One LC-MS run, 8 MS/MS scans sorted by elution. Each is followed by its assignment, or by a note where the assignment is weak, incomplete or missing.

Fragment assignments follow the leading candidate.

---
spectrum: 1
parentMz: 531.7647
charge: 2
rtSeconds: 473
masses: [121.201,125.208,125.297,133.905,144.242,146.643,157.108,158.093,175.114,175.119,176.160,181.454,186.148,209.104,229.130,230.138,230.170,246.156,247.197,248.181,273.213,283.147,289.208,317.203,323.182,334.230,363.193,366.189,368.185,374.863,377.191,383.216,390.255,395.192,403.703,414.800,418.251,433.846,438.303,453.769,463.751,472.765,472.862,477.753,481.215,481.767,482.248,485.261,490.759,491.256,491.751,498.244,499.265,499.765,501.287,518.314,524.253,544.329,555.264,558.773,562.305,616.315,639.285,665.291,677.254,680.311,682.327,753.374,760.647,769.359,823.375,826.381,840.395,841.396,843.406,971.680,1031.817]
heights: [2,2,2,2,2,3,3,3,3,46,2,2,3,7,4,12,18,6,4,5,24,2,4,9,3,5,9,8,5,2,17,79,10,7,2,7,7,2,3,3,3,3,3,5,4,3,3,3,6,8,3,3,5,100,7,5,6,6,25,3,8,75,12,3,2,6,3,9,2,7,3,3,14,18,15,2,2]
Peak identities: 157.108 (y1-H2O+), 158.093 (y1-NH3+), 175.119 (y1+), 229.130 (y2-NH3+), 230.170 (cleaved tag), 246.156 (y2+), 289.208 (a1+), 317.203 (b1+), 366.189 (y3-NH3+), 383.216 (y3+), 390.255 (a2+), 418.251 (b2+), 481.215 (y4-NH3+), 498.244 (y4+), 499.765 (parent-CH4SO++), 501.287 (b3-CH4SO+), 616.315 (b4-CH4SO+), 680.311 (b4+), 682.327 (y6-CH4SO+), 753.374 (b5-CH4SO+)
Suggested sequence: (tmt)-STM(ox)DHAR (prob. 99%)

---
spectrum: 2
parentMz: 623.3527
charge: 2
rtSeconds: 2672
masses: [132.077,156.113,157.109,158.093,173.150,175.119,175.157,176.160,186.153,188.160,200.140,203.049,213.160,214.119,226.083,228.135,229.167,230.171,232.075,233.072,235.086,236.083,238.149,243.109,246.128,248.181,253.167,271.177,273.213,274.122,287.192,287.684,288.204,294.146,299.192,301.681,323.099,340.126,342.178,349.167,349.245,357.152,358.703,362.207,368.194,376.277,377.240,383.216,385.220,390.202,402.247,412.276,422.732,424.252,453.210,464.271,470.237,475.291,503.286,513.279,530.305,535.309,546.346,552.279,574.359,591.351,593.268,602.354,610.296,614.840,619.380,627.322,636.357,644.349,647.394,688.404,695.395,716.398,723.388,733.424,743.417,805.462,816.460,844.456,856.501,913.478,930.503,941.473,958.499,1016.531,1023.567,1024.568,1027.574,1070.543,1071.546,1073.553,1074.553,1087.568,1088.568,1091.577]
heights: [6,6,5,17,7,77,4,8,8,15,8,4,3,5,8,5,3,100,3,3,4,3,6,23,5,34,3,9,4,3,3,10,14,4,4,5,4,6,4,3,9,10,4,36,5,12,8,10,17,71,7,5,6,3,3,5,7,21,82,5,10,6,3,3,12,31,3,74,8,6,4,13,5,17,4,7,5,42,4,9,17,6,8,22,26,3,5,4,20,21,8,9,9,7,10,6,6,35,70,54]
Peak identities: 157.109 (y1-H2O+), 158.093 (y1-NH3+), 175.119 (y1+), 200.140 (internal NL-CO), 213.160 (internal LV), 214.119 (internal VN), 228.135 (internal NL), 230.171 (cleaved tag), 243.109 (internal NQ), 271.177 (y2-NH3+), 288.204 (y2+), 342.178 (internal VNQ), 357.152 (internal NQN), 362.207 (a1+), 385.220 (y3-NH3+), 390.202 (b1+), 402.247 (y3+), 470.237 (internal NQNL), 475.291 (a2+), 503.286 (b2+), 513.279 (y4-NH3+), 530.305 (y4+), 574.359 (a3+), 602.354 (b3+), 614.840 (parent-NH3++), 627.322 (y5-NH3+), 644.349 (y5+), 688.404 (a4+), 716.398 (b4+), 743.417 (y6+), 816.460 (a5+), 844.456 (b5+), 856.501 (y7+), 930.503 (a6+), 941.473 (b6-NH3+), 958.499 (b6+)
Suggested sequence: (tmt)-C(cam)LVNQNLR (prob. 99%)

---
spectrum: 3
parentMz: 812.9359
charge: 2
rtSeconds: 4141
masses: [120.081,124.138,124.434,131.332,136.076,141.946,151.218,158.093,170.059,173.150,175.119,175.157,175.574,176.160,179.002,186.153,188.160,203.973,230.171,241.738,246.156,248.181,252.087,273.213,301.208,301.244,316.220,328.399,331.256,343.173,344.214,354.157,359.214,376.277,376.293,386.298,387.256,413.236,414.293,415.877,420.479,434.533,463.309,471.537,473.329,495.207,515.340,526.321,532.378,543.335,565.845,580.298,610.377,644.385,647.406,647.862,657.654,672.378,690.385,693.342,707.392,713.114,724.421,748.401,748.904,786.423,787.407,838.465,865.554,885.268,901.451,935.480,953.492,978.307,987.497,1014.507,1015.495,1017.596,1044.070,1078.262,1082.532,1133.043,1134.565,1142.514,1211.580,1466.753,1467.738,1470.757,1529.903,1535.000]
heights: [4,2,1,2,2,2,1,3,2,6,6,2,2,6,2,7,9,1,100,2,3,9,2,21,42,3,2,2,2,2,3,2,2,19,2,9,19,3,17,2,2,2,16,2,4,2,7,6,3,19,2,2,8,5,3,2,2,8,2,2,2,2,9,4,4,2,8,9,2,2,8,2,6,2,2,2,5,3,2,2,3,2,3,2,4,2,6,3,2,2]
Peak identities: 120.081 (F immonium), 230.171 (cleaved tag), 273.213 (a1+), 301.208 (b1+), 376.277 (y1+), 386.298 (a2+), 414.293 (b2+), 463.309 (y2+), 515.340 (a3+), 543.335 (b3+), 610.377 (y3+), 644.385 (a4+), 672.378 (b4+), 707.392 (y4-NH3+), 724.421 (y4+), 787.407 (b5+), 838.465 (y5+), 901.451 (b6+), 935.480 (y6-H2O+), 953.492 (y6+), 987.497 (a7+), 1015.495 (b7+), 1082.532 (y7+), 1211.580 (y8+)
Suggested sequence: (tmt)-AIEEN(deam)NNFSK(tmt) (prob. 50%); alternatively (tmt)-ALEEN(deam)NNFSK(tmt) (prob. 50%)
Leucine and isoleucine cannot be told apart here.

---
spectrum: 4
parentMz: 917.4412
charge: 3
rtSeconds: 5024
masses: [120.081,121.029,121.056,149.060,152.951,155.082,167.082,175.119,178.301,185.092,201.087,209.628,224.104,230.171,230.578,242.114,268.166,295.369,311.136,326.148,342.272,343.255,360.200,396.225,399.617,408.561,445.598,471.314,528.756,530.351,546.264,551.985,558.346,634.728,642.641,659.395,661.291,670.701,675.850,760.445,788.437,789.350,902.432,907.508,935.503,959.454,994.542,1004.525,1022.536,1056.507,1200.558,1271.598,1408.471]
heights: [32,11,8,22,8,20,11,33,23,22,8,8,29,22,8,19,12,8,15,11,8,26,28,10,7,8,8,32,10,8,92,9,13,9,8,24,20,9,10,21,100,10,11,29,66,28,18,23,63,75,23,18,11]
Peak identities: 120.081 (F immonium), 155.082 (internal PG), 167.082 (internal SP-H2O), 175.119 (y1+), 185.092 (internal SP), 201.087 (internal EA), 224.104 (internal PSG-H2O), 230.171 (cleaved tag), 242.114 (internal PSG), 268.166 (internal PGL), 343.255 (b1+), 360.200 (y3+), 396.225 (internal PGLQ), 471.314 (b2+), 528.756 (y10++), 530.351 (a3+), 546.264 (y5+), 558.346 (b3+), 659.395 (b4+), 661.291 (y6+), 760.445 (a5+), 788.437 (b5+), 789.350 (y7+), 902.432 (y8+), 907.508 (a6+), 935.503 (b6+), 959.454 (y9+), 994.542 (a7+), 1004.525 (b7-H2O+), 1022.536 (b7+), 1056.507 (y10+), 1200.558 (y12+), 1271.598 (y13+)
Suggested sequence: (tmt)-LQSTEFSPSGSEAGSPGLQN(deam)GEGQR (prob. 99%)

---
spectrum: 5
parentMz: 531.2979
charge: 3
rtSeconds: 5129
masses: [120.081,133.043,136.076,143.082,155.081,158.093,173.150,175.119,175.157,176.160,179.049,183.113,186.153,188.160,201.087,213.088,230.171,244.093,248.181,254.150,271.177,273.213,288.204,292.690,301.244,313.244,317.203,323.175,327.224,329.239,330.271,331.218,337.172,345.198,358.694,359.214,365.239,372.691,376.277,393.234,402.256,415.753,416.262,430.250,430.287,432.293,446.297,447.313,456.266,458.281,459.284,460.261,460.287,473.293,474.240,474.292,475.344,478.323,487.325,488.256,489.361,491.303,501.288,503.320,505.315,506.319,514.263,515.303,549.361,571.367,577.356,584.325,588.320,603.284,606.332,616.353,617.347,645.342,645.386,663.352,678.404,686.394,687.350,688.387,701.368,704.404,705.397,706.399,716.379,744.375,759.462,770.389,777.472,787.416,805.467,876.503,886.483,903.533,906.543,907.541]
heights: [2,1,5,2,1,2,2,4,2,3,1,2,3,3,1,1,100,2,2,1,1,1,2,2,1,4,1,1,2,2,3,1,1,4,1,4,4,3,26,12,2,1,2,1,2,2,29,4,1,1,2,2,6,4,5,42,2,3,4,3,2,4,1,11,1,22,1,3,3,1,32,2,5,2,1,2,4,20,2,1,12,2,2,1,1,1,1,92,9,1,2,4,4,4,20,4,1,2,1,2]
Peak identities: none made
Suggested sequence: unassigned

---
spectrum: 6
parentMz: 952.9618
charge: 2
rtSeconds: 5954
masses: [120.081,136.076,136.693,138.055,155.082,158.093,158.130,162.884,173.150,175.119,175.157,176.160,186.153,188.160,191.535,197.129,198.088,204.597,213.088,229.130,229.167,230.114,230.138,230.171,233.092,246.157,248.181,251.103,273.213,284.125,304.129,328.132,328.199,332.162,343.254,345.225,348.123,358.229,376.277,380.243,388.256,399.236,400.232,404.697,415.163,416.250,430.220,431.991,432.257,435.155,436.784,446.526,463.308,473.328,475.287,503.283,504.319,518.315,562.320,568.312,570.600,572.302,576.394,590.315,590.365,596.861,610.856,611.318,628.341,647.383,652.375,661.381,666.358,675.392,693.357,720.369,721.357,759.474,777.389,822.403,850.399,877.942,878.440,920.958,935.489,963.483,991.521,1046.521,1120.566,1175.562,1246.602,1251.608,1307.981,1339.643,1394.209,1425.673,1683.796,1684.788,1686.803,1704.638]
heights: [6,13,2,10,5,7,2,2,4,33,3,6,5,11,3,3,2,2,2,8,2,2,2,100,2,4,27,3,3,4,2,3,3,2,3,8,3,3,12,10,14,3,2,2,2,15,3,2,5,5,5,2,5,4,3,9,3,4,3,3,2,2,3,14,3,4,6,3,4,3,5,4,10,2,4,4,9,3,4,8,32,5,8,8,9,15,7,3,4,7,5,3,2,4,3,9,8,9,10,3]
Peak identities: 136.076 (Y immonium), 158.093 (y1-NH3+), 175.119 (y1+), 229.130 (y2-NH3+), 230.171 (cleaved tag), 246.157 (y2+), 328.199 (y3-NH3+), 345.225 (y3+), 348.123 (internal SME), 388.256 (a1+), 416.250 (b1+), 432.257 (y4+), 435.155 (internal SSME), 475.287 (a2+), 503.283 (b2+), 562.320 (a3+), 572.302 (b3-H2O+), 590.315 (b3+), 666.358 (y6+), 693.357 (a4+), 721.357 (b4+), 777.389 (y7-H2O+), 822.403 (a5+), 850.399 (b5+), 878.440 (y8-CH4SO+), 920.958 (parent-CH4SO++), 935.489 (a6+), 963.483 (b6+), 991.521 (y9-CH4SO+), 1046.521 (b7-CH4SO+), 1120.566 (y10-CH4SO+), 1175.562 (b8-CH4SO+), 1246.602 (b9-CH4SO+), 1251.608 (y11-CH4SO+), 1425.673 (y13-CH4SO+)
Suggested sequence: (tmt)-WSSMEIM(ox)EAYSVAR (prob. 99%)

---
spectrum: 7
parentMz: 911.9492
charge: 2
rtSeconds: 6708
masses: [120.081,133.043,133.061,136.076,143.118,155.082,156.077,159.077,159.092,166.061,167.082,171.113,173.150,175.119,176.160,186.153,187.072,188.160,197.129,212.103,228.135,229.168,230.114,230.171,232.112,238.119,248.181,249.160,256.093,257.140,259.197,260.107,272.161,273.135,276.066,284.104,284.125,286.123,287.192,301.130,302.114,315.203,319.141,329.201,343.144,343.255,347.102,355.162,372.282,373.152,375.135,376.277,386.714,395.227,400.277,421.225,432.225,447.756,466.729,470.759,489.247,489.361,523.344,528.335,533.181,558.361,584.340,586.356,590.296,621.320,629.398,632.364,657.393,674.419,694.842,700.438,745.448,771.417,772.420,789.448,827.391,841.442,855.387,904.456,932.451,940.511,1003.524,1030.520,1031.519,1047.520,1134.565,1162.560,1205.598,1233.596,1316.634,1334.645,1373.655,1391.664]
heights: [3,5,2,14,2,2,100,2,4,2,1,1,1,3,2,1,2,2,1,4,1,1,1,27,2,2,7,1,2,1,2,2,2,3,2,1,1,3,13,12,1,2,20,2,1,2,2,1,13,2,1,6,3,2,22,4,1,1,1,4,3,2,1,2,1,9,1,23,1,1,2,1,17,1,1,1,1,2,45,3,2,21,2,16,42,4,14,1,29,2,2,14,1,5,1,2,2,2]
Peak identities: 133.043 (C(cam) immonium), 136.076 (Y immonium), 143.118 (internal GL-CO), 156.077 (y1+), 159.077 (internal TG), 159.092 (W immonium), 171.113 (internal GL), 187.072 (internal AD), 212.103 (internal ATG-H2O), 230.114 (internal ATG), 230.171 (cleaved tag), 232.112 (internal C(cam)V-CO), 259.197 (a1+), 260.107 (internal C(cam)V), 272.161 (internal TGL), 276.066 (internal DC(cam)), 287.192 (b1+), 301.130 (y2-H2O+), 319.141 (y2+), 347.102 (internal ADC(cam)), 372.282 (a2+), 373.152 (internal WAD), 375.135 (internal DC(cam)V), 400.277 (b2+), 432.225 (y3+), 489.247 (y4+), 533.181 (internal WADC(cam)), 558.361 (a3+), 586.356 (b3+), 590.296 (y5+), 629.398 (a4+), 657.393 (b4+), 772.420 (b5+), 904.456 (a6+), 932.451 (b6+), 1003.524 (a7+), 1031.519 (b7+), 1134.565 (a8+), 1162.560 (b8+), 1205.598 (a9+), 1233.596 (b9+), 1316.634 (b10-H2O+), 1334.645 (b10+), 1373.655 (b11-H2O+), 1391.664 (b11+)
Suggested sequence: (tmt)-GLWADC(cam)VMATGLYH (prob. 99%)

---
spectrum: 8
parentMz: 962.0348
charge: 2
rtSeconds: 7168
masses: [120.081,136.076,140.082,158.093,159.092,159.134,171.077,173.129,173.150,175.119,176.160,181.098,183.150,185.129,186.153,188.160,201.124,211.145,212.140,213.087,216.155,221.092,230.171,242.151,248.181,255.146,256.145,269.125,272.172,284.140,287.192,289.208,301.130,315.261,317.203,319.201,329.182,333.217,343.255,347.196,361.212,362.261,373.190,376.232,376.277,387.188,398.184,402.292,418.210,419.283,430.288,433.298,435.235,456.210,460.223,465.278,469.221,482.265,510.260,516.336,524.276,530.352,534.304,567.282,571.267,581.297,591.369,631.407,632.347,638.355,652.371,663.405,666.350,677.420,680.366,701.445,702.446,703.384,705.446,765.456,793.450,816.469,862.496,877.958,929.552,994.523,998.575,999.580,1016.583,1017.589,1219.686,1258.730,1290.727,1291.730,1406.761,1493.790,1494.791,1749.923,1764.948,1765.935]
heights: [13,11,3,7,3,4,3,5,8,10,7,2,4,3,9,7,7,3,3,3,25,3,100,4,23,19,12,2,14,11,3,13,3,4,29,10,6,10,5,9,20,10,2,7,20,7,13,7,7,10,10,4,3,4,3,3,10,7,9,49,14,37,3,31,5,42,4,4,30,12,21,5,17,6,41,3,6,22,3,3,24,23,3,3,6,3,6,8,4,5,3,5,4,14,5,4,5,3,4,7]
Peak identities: 136.076 (Y immonium), 158.093 (y1-NH3+), 175.119 (y1+), 230.171 (cleaved tag), 255.146 (y2-NH3+), 272.172 (y2+), 289.208 (a1+), 317.203 (b1+), 387.188 (internal LSDA), 402.292 (a2+), 418.210 (y3-NH3+), 430.288 (b2+), 435.235 (y3+), 534.304 (y4+), 632.347 (b4+), 703.384 (b5+), 816.469 (b6+), 929.552 (b7+), 998.575 (b8-H2O+), 1016.583 (b8+), 1017.589 (b8+ isotope)
Suggested sequence: (tmt)-SLSDALISLQ(deam)MVYPR (prob. 60%); alternatively (tmt)-SLSDALISLQMVYPR selected as M+1 (prob. 30%)
The 1 Da shift has two readings: isotope or deamidation.

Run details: The sample analysed here came from Mus musculus. Experimental condition: material: spinal cord, Triton X-100 insoluble fraction; extract: 0.5% Triton X-100 insoluble fraction. Proteins were subjected to digestion with trypsin. What were the spectra measured on? Orbitrap Fusion Lumos.